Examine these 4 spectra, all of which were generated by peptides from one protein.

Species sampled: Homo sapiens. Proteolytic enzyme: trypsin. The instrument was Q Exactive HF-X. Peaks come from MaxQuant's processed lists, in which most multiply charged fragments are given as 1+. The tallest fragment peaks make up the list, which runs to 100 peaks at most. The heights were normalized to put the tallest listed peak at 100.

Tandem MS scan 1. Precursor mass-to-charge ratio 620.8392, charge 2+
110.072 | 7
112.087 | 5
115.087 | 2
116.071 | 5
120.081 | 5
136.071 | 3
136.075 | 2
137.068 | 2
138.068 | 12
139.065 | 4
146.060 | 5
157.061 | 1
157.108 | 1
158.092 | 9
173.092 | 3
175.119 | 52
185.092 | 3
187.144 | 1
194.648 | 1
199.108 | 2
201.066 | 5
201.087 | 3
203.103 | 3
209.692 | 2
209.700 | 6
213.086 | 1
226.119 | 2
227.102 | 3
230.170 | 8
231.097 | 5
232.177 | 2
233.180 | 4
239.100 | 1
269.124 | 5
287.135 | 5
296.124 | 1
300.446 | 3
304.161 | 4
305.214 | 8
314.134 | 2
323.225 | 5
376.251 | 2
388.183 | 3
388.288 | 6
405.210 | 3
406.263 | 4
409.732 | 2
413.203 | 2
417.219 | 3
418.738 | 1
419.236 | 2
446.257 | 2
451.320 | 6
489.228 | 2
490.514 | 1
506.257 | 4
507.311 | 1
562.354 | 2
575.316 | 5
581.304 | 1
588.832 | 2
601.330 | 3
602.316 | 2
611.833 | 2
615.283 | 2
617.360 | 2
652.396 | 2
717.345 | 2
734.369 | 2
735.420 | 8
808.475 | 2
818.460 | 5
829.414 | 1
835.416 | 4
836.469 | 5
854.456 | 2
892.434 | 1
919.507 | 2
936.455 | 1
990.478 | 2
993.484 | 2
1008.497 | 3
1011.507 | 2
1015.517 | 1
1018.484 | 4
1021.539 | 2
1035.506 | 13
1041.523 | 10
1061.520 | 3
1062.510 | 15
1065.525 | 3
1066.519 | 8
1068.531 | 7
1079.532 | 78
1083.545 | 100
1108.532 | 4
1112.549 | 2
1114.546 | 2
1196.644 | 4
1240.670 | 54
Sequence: [TMTpro]-TTDLTTER
Posterior probability: 0.99
Identified fragments: y_1 at 175.119 | y_2 at 304.161 | y_3 at 405.210 | y_4 at 506.257 | y_6 at 734.369 | y_7 at 835.416 | b_1 at 406.263 | b_2 at 507.311 | b_4 at 735.420 | b_5 at 836.469 | y_1-H2O at 157.108 | y_1-NH3 at 158.092 | y_2-NH3 at 287.135 | y_3-NH3 at 388.183 | y_4-NH3 at 489.228 | y_5-H2O at 601.330 | y_5-NH3 at 602.316 | y_6-NH3 at 717.345 | b_5-H2O at 818.460 | b_6-H2O at 919.507 | a_5 at 808.475 | precursor-H2O^2+ at 611.833 | precursor at 1240.670 | imm R-NH3 at 112.087 | intact tag at 305.214

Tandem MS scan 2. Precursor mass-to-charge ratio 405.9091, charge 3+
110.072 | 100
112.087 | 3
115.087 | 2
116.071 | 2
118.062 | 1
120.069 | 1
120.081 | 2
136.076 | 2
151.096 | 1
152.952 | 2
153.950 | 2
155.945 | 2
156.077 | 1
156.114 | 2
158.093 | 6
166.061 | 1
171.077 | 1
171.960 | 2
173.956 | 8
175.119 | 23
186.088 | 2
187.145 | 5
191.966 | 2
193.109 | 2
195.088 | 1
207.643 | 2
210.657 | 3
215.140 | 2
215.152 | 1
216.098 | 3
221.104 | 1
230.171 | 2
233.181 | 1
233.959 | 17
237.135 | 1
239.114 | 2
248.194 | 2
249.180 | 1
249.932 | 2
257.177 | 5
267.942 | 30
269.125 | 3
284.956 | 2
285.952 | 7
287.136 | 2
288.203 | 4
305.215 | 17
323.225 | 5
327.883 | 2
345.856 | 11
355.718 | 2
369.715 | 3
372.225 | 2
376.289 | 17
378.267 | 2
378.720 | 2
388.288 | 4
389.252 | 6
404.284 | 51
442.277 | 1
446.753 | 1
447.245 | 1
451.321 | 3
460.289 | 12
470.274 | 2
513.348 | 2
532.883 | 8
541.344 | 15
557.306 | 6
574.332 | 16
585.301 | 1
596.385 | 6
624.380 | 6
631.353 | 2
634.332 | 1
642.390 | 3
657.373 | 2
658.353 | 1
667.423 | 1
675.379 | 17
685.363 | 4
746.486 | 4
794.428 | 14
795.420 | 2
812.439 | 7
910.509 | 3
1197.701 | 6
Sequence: [TMTpro]-VHTNATIR
Posterior probability: 0.99
Identified fragments: y_1 at 175.119 | y_2 at 288.203 | y_3 at 389.252 | y_4 at 460.289 | y_5 at 574.332 | y_6 at 675.379 | y_7 at 812.439 | b_1 at 404.284 | b_2 at 541.344 | b_3 at 642.390 | b_4^2+ at 378.720 | y_1-NH3 at 158.093 | y_3-NH3 at 372.225 | y_4-H2O at 442.277 | y_5-NH3 at 557.306 | y_6-H2O at 657.373 | y_6-NH3 at 658.353 | y_7-H2O at 794.428 | y_7-NH3 at 795.420 | b_3-H2O at 624.380 | b_4-H2O^2+ at 369.715 | b_6-H2O at 910.509 | a_1 at 376.289 | a_2 at 513.348 | internal NA at 186.088 | internal TI-CO at 187.145 | internal TI at 215.140 | internal TN at 216.098 | internal HT-H2O at 221.104 | internal HT at 239.114 | internal TNA-H2O at 269.125 | internal TNA at 287.136 | imm H at 110.072 | imm R-NH3 at 112.087 | intact tag at 305.215

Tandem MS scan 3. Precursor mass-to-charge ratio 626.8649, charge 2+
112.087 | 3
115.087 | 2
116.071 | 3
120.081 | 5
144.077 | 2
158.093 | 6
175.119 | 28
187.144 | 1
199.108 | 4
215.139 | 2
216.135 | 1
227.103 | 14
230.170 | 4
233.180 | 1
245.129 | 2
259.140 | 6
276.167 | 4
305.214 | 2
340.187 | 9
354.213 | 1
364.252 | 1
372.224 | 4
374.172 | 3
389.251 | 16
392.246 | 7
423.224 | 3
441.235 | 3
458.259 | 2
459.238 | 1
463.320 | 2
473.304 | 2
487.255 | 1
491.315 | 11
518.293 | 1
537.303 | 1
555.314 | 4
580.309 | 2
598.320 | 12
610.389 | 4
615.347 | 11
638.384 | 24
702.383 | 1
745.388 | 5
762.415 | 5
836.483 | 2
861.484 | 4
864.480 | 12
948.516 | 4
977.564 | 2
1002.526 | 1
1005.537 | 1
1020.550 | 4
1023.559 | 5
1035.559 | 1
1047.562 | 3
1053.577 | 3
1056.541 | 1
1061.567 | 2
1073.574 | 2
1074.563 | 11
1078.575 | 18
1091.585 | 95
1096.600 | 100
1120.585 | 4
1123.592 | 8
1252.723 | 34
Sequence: [TMTpro]-SVFPELTR
Posterior probability: 0.99
Identified fragments: y_1 at 175.119 | y_2 at 276.167 | y_3 at 389.251 | y_4 at 518.293 | y_5 at 615.347 | y_6 at 762.415 | y_7 at 861.484 | b_1 at 392.246 | b_2 at 491.315 | b_3 at 638.384 | b_5 at 864.480 | b_6 at 977.564 | y_1-NH3 at 158.093 | y_2-NH3 at 259.140 | y_3-NH3 at 372.224 | y_5-NH3 at 598.320 | y_6-NH3 at 745.388 | b_2-H2O at 473.304 | a_1 at 364.252 | a_2 at 463.320 | a_3 at 610.389 | a_5 at 836.483 | precursor at 1252.723 | internal PEL at 340.187 | internal FPE at 374.172 | internal PELT at 441.235 | internal FPEL at 487.255 | imm R-NH3 at 112.087 | imm F at 120.081 | intact tag at 305.214

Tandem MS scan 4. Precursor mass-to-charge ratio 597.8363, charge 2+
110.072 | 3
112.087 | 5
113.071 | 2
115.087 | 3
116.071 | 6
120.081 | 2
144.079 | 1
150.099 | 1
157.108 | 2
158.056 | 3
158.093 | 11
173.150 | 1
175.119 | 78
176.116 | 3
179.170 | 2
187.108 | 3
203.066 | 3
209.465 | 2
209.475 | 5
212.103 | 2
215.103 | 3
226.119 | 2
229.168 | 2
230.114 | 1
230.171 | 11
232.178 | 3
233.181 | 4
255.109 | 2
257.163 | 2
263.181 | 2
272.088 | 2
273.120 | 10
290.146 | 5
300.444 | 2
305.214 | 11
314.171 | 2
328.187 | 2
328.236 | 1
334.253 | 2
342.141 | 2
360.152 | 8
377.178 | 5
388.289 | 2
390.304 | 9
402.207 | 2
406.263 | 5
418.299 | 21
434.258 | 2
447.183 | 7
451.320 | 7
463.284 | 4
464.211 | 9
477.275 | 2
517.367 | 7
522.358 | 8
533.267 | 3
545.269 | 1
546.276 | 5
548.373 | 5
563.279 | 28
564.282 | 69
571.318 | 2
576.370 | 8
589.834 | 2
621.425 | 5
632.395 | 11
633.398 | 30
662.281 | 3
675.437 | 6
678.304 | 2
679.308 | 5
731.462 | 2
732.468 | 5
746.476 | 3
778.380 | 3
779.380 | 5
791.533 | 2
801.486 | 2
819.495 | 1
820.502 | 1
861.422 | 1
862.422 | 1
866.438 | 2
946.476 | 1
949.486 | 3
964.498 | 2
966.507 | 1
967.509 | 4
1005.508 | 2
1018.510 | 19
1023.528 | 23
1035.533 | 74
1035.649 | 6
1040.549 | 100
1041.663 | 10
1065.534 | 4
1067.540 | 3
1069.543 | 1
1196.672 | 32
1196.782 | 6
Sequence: [TMTpro]-IVDVSSDR
Posterior probability: 0.99
Identified fragments: y_1 at 175.119 | y_2 at 290.146 | y_3 at 377.178 | y_4 at 464.211 | y_5 at 563.279 | y_6 at 678.304 | b_1 at 418.299 | b_2 at 517.367 | b_3 at 632.395 | b_4 at 731.462 | y_1-H2O at 157.108 | y_1-NH3 at 158.093 | y_2-NH3 at 273.120 | y_3-NH3 at 360.152 | y_4-NH3 at 447.183 | y_5-H2O at 545.269 | a_1 at 390.304 | internal VDV at 314.171 | imm R-NH3 at 112.087 | intact tag at 305.214

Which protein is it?
Titin (TTN, Q8WZ42).